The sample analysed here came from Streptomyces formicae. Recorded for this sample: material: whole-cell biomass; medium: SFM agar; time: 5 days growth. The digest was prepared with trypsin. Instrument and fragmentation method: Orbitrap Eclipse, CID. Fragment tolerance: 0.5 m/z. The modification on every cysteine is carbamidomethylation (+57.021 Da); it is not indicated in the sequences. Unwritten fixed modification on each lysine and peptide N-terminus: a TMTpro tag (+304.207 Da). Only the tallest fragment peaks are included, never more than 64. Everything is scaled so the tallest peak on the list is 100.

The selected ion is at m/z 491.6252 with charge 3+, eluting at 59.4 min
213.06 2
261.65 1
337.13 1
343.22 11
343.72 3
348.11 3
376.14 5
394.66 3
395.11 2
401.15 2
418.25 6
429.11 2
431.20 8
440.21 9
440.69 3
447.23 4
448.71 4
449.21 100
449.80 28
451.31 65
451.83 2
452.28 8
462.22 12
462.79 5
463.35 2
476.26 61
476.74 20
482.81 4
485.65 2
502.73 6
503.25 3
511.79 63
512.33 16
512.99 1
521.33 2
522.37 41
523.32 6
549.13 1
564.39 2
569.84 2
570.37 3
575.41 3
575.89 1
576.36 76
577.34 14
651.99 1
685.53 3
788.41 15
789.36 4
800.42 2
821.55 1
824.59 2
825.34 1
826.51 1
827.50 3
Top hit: SAIPDYAK
Assignment confidence: moderate
Also possible: SALPDYAK - very low
Observed mass: 1471.854 Da
Assigned peaks (top candidate):
343.22	y3 2+
440.21	y5-H2O 2+
449.21	y5 2+
451.31	y1
476.26	b6 2+
502.73	b7-H2O 2+
511.79	b7 2+
522.37	y2
523.32	y2 M+1
576.36	b3
577.34	b3 M+1
685.53	y3
788.41	b5
789.36	b5 M+1
800.42	y4